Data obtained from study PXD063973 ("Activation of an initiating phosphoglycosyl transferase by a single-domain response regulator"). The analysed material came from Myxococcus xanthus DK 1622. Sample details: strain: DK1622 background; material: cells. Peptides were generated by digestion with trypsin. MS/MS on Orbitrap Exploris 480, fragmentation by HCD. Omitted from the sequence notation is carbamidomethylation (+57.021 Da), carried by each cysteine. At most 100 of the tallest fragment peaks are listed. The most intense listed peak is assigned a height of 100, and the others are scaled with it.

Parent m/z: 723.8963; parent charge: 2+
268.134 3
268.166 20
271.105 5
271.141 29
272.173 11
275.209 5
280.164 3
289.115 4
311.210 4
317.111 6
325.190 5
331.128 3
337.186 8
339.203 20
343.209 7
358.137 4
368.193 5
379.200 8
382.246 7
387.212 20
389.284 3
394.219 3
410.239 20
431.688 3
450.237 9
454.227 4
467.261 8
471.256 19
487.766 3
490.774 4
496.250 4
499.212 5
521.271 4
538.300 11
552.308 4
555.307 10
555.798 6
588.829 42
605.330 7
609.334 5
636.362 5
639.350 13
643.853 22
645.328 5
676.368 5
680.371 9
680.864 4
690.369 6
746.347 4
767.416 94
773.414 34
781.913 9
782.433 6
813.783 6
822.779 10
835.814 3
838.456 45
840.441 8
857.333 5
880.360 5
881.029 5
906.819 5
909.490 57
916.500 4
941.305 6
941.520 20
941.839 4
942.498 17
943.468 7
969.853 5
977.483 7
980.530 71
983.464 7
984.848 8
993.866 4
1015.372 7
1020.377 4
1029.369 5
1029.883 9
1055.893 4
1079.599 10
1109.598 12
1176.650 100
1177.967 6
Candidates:
  AAQPVAAAPQQAAPR - confident
Cleavages seen: 8 of 14; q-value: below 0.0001; Protein's organism: Myxococcus xanthus; Stretches of unproven order: A1-Q3, P9-A12, P14-R15
Peak assignments: y2 at 272.173, y3 at 343.209, y7 at 767.416, y8 at 838.456, y9 at 909.490, y10 at 980.530, y11 at 1079.599, y12 at 1176.650, y12++ at 588.829, b3 at 271.141, b4 at 368.193, b5 at 467.261, b6 at 538.300, b7 at 609.334, b8 at 680.371, b5-NH3 at 450.237, b6-NH3 at 521.271, int. PVA at 268.166, int. QPV at 325.190, int. PVAA at 339.203, int. PVAAA at 410.239, int. PQQAA at 496.250